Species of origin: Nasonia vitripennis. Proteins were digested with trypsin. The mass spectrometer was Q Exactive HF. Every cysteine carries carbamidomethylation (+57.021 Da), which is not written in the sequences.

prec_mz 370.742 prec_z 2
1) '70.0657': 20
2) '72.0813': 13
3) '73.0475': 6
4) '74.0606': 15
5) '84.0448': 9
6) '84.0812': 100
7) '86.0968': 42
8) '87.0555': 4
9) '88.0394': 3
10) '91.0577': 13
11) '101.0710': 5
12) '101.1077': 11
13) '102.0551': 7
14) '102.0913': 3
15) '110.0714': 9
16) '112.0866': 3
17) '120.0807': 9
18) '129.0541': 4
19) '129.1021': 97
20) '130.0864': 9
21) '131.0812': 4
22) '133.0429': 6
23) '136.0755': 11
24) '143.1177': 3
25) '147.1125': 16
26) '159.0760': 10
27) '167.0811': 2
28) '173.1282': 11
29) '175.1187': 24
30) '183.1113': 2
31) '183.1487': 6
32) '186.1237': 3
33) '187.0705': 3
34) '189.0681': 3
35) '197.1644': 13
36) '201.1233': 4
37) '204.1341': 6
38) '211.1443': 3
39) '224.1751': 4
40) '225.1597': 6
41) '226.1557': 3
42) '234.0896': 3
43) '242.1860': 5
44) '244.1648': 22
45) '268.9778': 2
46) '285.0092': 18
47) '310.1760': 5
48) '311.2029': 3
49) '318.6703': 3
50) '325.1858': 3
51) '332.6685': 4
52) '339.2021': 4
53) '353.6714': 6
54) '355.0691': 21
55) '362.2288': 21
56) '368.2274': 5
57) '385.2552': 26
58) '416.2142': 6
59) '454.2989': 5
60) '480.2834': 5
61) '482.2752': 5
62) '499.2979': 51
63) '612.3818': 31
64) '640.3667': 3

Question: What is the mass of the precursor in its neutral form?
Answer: Mass (neutral) 739.469 Da, computed as (m/z − 1.00728) × 2.

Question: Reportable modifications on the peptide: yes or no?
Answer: Nope.

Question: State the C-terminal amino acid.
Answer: R, that is, arginine.

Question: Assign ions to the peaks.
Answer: 175.1187 = y1 +R; 385.2552 = y3 +LP; 612.3818 = y6 +AVG; 368.2274 = y3-NH3; 183.1113 = b2-NH3; 339.2021 = b4-NH3; 226.1557 = b5-H2O^2; 101.1077 = a1; 362.2288 = precursor-NH3^2; 70.0657 = imm. P; 72.0813 = imm. V; 84.0812 = imm. K-NH3; 86.0968 = imm. L/I; 112.0866 = imm. R-NH3

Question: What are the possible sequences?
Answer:
1. KAVGLPR (prob. 90%)

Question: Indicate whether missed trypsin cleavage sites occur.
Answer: The peptide has 1, after K1.